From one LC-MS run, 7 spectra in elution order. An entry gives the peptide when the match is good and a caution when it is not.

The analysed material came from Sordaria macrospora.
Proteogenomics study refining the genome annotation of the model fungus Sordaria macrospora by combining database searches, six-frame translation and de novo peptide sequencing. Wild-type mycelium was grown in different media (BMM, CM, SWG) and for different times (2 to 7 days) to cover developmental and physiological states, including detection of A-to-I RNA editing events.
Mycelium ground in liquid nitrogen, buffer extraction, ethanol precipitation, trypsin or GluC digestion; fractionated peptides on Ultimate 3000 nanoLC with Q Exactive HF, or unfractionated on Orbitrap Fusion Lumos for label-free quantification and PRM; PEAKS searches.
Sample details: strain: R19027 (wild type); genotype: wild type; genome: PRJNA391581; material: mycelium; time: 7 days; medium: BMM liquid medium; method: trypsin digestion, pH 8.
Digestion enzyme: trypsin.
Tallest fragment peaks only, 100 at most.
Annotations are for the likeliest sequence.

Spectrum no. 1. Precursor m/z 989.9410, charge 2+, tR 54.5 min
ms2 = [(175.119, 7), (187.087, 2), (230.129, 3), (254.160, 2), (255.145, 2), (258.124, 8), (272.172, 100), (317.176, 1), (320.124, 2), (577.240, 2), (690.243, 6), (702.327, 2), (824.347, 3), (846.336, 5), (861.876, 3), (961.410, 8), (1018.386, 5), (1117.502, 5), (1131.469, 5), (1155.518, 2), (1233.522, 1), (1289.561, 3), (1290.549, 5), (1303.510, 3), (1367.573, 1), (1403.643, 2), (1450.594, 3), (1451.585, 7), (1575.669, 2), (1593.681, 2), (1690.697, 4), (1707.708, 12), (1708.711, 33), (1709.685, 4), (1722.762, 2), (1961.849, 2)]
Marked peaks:
175.12: y(1)
272.17: y(2)
824.35: y(8)
961.41: y(9)
1117.50: y(11)
1289.56: y(13)
258.12: b(2)
577.24: b(5)
1155.52: b(11)
1707.71: b(17)
254.16: y(2)-18
255.15: y(2)-17
230.13: a(2)
320.12: int. FGD
Peptide call: AWFGDLGDGVHDGGPED[-18.0106]PR [very low, 20%]; alternatively AWFGDLGDGVHD[-18.0106]GGPEDPR [very low, 15%]
The peaks do not settle the modification site.

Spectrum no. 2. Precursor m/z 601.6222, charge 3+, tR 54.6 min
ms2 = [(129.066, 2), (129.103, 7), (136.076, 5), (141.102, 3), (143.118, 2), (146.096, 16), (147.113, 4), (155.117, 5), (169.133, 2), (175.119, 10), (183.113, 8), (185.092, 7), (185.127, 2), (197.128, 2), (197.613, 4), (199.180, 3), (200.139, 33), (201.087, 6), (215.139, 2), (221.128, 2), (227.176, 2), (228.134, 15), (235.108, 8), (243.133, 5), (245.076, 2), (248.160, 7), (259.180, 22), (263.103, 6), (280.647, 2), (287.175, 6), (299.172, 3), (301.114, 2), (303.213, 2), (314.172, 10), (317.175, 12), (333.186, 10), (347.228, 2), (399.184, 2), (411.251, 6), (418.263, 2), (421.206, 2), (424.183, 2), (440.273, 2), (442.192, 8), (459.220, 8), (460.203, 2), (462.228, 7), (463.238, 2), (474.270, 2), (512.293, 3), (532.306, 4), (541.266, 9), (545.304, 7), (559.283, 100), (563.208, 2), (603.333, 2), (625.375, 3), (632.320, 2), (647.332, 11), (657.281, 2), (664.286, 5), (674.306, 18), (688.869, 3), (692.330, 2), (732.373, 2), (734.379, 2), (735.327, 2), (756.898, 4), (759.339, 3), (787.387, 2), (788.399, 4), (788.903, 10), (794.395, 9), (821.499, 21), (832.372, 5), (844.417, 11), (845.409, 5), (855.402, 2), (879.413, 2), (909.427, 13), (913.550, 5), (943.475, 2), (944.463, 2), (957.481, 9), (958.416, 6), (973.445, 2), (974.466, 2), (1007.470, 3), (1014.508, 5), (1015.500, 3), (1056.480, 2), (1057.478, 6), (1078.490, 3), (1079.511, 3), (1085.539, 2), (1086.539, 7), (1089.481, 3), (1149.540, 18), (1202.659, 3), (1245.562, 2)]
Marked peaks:
147.11: y(1)
248.16: y(2)
347.23: y(3)
418.26: y(4)
532.31: y(5)
647.33: y(6)
794.40: y(7)
909.43: y(8)
1056.48: y(9)
460.20: b(4)
129.10: y(1)-18
442.19: b(4)-18
541.27: b(5)-18
301.11: int. DNA
Peptide call: ETTQVSTFDFDNAVTK [high, 99%]
PTMs: none; Molecular formula: C78H119N19O30; Bonds covered: 10 of 15; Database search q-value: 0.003; Protein's organism: Sordaria macrospora; Specificity: one end was not made by the enzyme

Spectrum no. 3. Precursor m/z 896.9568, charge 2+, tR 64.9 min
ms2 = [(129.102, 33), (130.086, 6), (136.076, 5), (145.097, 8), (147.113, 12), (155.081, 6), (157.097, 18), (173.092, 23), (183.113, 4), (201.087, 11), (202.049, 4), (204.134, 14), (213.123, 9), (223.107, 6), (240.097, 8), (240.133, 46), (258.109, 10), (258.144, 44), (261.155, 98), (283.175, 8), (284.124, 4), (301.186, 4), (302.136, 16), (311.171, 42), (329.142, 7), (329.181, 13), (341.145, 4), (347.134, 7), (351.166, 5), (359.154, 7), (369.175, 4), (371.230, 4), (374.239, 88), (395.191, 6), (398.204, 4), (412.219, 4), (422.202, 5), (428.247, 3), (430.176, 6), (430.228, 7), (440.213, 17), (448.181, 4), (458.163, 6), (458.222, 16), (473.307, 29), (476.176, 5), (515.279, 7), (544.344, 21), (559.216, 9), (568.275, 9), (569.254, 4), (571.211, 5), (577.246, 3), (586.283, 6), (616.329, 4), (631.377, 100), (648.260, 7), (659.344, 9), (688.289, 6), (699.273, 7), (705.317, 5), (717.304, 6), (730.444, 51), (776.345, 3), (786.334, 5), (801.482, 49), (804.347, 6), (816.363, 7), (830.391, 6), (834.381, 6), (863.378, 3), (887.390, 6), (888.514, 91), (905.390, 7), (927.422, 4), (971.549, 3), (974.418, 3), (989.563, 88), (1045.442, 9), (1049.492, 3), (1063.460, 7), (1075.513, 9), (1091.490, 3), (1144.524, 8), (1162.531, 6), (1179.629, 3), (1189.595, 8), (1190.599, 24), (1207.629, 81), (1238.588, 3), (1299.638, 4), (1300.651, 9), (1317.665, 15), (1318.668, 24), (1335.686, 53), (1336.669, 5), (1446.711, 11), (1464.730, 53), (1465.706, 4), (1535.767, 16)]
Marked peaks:
147.11: y(1)
204.13: y(2)
261.16: y(3)
374.24: y(4)
473.31: y(5)
544.34: y(6)
631.38: y(7)
730.44: y(8)
801.48: y(9)
888.51: y(10)
989.56: y(11)
1207.63: y(12)
1335.69: y(13)
1464.73: y(14)
1535.77: y(15)
157.10: b(2)
258.14: b(3)
329.18: b(4)
458.22: b(5)
586.28: b(6)
804.35: b(7)
905.39: b(8)
1063.46: b(10)
1162.53: b(11)
130.09: y(1)-17
971.55: y(11)-18
1190.60: y(12)-17
1317.67: y(13)-18
1318.67: y(13)-17
659.34: y(13)-18(2+)
1446.71: y(14)-18
240.13: b(3)-18
311.17: b(4)-18
440.21: b(5)-18
568.28: b(6)-18
569.25: b(6)-17
786.33: b(7)-18
887.39: b(8)-18
974.42: b(9)-18
1144.52: b(11)-18
129.10: a(2)
301.19: a(4)
430.23: a(5)
145.10: int. TA-28
155.08: int. TA-18
173.09: int. TA
201.09: int. AE
240.10: int. EQ-18
258.11: int. EQ
284.12: int. TAE-18
302.14: int. TAE
329.14: int. AEQ
347.13: int. QW[+31.9898]
371.23: int. SAVI
448.18: int. QW[+31.9898]T
458.16: int. EQW[+31.9898]-18
476.18: int. EQW[+31.9898]
Peptide call: GVTAEQW[+31.9898]TSAVSAVIGGK [fairly high, 90%]
PTMs: dioxidation on W7; Molecular formula: C77H125N21O28; Bonds covered: 16 of 17; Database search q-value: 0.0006; Protein's organism: Sordaria macrospora

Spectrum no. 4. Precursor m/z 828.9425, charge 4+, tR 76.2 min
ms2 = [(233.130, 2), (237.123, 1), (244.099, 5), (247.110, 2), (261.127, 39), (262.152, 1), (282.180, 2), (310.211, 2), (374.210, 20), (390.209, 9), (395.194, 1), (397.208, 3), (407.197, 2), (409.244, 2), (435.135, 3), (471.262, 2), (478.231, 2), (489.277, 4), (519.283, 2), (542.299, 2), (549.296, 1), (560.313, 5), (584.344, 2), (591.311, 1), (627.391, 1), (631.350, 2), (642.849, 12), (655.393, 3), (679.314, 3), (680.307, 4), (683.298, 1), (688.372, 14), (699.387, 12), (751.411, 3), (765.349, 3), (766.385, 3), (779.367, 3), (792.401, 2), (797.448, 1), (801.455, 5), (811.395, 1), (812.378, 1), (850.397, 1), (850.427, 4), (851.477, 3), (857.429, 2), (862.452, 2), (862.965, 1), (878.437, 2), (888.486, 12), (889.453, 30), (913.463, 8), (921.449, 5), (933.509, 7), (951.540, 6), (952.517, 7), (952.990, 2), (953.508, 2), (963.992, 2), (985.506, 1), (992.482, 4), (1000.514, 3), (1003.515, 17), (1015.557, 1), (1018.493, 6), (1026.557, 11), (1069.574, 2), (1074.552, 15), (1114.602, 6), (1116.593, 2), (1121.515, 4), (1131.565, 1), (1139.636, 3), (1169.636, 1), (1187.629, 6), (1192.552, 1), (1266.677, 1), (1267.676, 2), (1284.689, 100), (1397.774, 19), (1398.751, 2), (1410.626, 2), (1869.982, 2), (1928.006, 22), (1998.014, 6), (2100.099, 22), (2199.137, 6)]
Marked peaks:
407.20: y(3)
478.23: y(4)
591.31: y(5)
1015.56: y(9)
1116.59: y(10)
862.45: y(15)(2+)
1928.01: y(17)
2100.10: y(19)
2199.14: y(20)
751.41: b(7)
951.54: b(9)
1114.60: b(10)
549.30: b(5)-18
933.51: b(9)-18
Peptide call: AQNRPALVTYVTAGFPRPEQTPN[+0.9840]VLLAMEK [medium, 80%]

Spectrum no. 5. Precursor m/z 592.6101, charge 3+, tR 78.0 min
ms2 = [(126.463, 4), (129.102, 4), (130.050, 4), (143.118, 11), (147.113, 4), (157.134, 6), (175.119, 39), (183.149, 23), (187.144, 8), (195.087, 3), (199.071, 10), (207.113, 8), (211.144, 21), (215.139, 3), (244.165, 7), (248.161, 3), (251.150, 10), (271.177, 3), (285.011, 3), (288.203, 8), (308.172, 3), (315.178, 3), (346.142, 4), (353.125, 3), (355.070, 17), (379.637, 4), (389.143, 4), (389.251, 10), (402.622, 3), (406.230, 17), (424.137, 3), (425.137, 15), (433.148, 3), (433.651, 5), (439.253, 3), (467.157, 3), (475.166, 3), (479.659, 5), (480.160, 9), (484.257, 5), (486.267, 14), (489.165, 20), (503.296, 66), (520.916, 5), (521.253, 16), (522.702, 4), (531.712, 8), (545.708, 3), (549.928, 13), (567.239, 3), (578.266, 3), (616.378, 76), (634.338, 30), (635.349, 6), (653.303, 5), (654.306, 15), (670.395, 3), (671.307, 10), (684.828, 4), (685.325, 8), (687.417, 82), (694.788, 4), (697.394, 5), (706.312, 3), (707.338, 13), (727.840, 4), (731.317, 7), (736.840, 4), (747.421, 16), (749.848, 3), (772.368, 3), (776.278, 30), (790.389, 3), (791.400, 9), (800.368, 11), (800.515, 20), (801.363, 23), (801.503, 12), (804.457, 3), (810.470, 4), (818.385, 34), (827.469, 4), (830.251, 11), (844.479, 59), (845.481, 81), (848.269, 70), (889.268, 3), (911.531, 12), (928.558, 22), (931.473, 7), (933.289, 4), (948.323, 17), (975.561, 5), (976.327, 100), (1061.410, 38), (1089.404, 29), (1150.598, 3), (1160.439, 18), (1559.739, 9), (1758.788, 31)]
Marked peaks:
175.12: y(1)
288.20: y(2)
389.25: y(3)
503.30: y(4)
616.38: y(5)
687.42: y(6)
928.56: y(8)
727.84: y(12)(2+)
848.27: b(7)
976.33: b(8)
1089.40: b(9)
1160.44: b(10)
271.18: y(2)-17
486.27: y(4)-17
670.40: y(6)-17
911.53: y(8)-17
830.25: b(7)-18
Peptide call: SSFT[+79.9663]ETDQLAINTIR [low, 40%]; alternatively S[+79.9663]SFTETDQLAINTIR [very low, 30%]; alternatively SS[+79.9663]FTETDQLAINTIR [very low, 15%]; alternatively SSFTET[+79.9663]DQLAINTIR [very low, 5%]
The peaks do not settle the modification site.
Protein's organism: Sordaria macrospora

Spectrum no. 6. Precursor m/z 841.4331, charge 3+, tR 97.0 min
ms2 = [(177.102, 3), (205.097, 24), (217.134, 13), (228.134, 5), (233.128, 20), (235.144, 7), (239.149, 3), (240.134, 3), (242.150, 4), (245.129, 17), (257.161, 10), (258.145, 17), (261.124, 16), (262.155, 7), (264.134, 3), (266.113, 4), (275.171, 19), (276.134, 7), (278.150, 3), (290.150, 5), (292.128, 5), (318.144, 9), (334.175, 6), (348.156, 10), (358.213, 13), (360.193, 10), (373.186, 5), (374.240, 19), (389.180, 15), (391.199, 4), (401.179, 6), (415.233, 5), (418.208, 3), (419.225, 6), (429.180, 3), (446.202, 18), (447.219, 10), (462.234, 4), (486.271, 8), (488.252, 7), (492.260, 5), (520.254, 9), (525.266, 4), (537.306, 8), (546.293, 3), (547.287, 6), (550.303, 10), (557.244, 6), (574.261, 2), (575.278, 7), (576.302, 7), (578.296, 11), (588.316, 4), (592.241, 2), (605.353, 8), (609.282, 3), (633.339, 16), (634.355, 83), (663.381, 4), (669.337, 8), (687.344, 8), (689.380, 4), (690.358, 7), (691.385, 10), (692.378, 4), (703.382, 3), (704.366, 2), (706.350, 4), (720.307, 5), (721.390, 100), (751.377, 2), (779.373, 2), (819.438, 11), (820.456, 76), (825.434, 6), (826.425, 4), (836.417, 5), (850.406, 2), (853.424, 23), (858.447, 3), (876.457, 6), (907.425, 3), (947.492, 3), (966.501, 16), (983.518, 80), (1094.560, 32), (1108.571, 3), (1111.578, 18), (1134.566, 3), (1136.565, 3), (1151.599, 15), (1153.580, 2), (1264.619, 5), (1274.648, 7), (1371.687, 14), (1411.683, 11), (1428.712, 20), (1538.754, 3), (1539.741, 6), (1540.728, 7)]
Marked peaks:
275.17: y(2)
374.24: y(3)
537.31: y(4)
634.36: y(5)
721.39: y(6)
820.46: y(7)
983.52: y(8)
492.26: y(8)(2+)
1111.58: y(9)
1274.65: y(10)
1371.69: y(11)
1428.71: y(12)
205.10: b(2)
276.13: b(3)
373.19: b(4)
520.25: b(5)
633.34: b(6)
690.36: b(7)
853.42: b(8)
966.50: b(9)
1094.56: b(10)
1151.60: b(11)
1411.68: b(13)
1539.74: b(14)
257.16: y(2)-18
258.15: y(2)-17
703.38: y(6)-18
704.37: y(6)-17
547.29: y(9)-18(2+)
706.35: y(12)-17(2+)
1538.75: y(13)-18
826.43: y(14)-18(2+)
1134.57: b(11)-17
177.10: a(2)
825.43: a(8)
217.13: int. PF-28
228.13: int. VQ
233.13: int. PY-28
242.15: int. LQ
245.13: int. PF
261.12: int. PY
264.13: int. YQ-28
292.13: int. YQ
318.14: int. GPY
334.18: int. LGY
348.16: int. SPY
358.21: int. PFL
360.19: int. PYV
389.18: int. PYQ
391.20: int. QYV
415.23: int. PFLG
446.20: int. QGPY
462.23: int. GYLQ
488.25: int. PYVQ
578.30: int. PFLGY
691.39: int. PFLGYL
Peptide call: FGAPFLGYLQGPYQYVSPYVQK [high, 99%]
PTMs: none; Molecular formula: C124H172N26O31; Bonds covered: 19 of 21; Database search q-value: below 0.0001; Protein's organism: Sordaria macrospora; Specificity: one end was not made by the enzyme

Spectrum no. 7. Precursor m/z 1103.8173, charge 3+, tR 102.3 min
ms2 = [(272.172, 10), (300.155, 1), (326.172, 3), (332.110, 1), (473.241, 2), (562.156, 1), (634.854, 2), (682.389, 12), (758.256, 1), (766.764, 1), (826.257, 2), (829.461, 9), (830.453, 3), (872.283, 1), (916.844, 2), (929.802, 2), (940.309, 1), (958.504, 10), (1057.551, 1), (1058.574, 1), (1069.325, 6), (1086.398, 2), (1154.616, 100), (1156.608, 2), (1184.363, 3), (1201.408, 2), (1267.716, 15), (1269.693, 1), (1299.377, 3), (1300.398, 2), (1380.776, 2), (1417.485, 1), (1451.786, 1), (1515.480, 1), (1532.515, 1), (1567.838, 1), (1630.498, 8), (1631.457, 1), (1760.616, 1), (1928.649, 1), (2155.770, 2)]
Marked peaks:
272.17: y(2)
682.39: y(6)
829.46: y(7)
958.50: y(8)
1057.55: y(9)
1154.62: y(10)
1267.72: y(11)
1380.78: y(12)
826.26: b(6)
940.31: b(7)
1184.36: b(9)
1299.38: b(10)
1515.48: b(12)
758.26: b(12)(2+)
1630.50: b(13)
872.28: b(14)(2+)
929.80: b(15)(2+)
1086.40: b(9)-98
1201.41: b(10)-98
1417.49: b(12)-98
1532.52: b(13)-98
766.76: b(13)-98(2+)
1760.62: b(15)-98
300.16: int. IDA
326.17: int. PVE
332.11: int. DSE
473.24: int. PVEF
Peptide call: REES[+79.9663]EDNEDDSEDIDAILPVEFPALEPR [fairly high, 90%]
PTMs: phosphorylation on S4; Molecular formula: C136H210N35O59P; Bonds covered: 16 of 27; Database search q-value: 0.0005; Protein's organism: Sordaria macrospora